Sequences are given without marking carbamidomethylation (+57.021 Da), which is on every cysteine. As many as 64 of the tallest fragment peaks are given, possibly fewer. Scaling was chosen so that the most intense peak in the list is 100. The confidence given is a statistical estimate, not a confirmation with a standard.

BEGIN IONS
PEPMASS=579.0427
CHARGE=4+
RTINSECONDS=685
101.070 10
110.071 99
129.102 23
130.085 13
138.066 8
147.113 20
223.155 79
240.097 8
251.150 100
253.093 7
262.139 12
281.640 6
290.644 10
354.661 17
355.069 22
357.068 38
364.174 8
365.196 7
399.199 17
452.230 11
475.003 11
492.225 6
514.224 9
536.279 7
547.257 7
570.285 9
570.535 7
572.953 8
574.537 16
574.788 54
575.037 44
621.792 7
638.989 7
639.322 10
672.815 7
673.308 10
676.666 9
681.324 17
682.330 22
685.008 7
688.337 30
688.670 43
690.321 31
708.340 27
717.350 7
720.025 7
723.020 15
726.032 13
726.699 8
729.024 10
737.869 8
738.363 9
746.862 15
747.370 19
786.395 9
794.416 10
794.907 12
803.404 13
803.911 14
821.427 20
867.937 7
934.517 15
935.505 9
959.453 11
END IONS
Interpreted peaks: no ion series assigned
Rank 1: not identified
Measured neutral mass: 2312.142 Da

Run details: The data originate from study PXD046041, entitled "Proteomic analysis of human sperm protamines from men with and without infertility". Derived from Homo sapiens. The sample: material: sperm; extract: acid-extracted protamines, gel bands of protamine 1 and 2. The proteins were cleaved with trypsin. Instrument of acquisition: Orbitrap Fusion Lumos.